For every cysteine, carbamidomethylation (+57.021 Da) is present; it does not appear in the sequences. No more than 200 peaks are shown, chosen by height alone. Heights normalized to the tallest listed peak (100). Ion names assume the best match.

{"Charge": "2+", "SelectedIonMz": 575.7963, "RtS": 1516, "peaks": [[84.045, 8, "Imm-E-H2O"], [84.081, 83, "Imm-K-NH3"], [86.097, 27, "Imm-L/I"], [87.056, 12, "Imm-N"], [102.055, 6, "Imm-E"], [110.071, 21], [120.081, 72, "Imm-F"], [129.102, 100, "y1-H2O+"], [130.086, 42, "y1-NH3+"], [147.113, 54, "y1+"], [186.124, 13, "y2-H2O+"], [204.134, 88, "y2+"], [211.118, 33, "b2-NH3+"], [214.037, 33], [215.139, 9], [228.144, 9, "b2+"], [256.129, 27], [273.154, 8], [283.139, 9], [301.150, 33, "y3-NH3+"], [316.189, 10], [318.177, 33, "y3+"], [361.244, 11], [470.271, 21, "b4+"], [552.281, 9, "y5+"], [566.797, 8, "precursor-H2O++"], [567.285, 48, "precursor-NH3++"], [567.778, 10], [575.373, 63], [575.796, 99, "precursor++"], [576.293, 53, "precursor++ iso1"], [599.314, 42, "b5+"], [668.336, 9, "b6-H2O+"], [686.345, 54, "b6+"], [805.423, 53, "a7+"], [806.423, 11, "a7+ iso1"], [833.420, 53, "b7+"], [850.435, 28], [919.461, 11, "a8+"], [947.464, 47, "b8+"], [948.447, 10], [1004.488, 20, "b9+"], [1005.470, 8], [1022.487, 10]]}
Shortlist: {"ARIEESFNGK": "almost certain, 99%"}
Mods: none
Elemental formula: C49H79N15O17
Calculated monoisotopic mass: 1149.5778 Da
Precursor mass error: +0.2 ppm
Explained intensity: 82%
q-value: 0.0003
Species: Dreissena polymorpha
Residues whose order the peaks leave open: A1-R2, I3-E4

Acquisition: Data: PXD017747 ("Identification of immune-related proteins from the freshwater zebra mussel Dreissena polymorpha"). Biological source: Dreissena polymorpha. Enzymatic digestion was performed using trypsin. Data were collected on Q Exactive HF.